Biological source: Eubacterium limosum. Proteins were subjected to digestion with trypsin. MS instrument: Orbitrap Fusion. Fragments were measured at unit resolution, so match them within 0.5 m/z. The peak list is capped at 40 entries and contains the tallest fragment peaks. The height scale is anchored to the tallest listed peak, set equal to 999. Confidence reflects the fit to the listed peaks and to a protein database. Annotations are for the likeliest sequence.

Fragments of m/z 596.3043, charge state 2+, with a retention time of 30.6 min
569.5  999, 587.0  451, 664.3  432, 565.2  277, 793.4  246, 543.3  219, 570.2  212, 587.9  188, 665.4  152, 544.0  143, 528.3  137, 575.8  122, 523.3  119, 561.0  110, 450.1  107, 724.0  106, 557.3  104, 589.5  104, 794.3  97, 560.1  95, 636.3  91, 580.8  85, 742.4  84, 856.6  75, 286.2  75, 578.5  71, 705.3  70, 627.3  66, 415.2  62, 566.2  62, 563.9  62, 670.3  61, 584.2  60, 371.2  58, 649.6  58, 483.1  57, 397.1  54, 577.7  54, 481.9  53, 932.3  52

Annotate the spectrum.
y4 (450.1), y5 (565.2), y6 (664.3), y7 (793.4), y7++ (397.1), b5 (528.3), b6 (627.3), b7 (742.4), a4 (371.2), parent-H2O++ (587.0), y5 isotope (566.2), y6 isotope (665.4), y7 isotope (794.3)

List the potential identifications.
IGDLEVDFAGR (0.99)

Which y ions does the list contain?
y4, y5, y6 and y7.

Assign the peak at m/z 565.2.
m/z 565.2 corresponds to y5, i.e. the last 5 residues (DFAGR), charge 1+.